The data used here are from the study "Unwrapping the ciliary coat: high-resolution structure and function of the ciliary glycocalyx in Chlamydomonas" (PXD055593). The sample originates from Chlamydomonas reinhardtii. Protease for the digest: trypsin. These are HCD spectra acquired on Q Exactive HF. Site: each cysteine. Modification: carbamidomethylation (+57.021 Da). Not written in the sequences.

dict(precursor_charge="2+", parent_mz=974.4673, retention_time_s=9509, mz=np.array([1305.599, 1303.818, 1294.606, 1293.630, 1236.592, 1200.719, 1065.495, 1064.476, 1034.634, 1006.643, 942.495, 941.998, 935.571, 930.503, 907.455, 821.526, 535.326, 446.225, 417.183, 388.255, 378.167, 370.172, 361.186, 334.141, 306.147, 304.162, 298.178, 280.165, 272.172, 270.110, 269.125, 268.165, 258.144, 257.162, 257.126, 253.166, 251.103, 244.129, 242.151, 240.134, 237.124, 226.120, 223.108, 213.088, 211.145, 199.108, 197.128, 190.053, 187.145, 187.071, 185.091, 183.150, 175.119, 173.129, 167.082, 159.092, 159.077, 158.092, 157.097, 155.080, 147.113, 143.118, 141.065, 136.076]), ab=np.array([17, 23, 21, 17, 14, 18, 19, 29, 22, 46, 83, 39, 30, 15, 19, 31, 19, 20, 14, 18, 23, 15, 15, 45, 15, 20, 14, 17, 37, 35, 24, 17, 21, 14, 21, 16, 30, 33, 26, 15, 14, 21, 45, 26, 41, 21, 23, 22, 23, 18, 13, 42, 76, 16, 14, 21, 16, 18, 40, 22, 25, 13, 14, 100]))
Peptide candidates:
1) GVSYTFGPDCVTEFLQK, probability 0.90
Chemical formula: C88H130N20O28S | Calculated monoisotopic mass: 1946.9084 Da | Mass error: +6.0 ppm | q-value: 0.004 | Organism: Chlamydomonas reinhardtii
Peaks accounted for: imm(Y) 136.076 | y1 147.113 | b2 157.097 | b3-H2O 226.120 | b3 244.129 | y2-H2O 257.162 | y2-NH3 258.144 | y3 388.255 | y4 535.326 | y10 1236.592 | y11 1293.630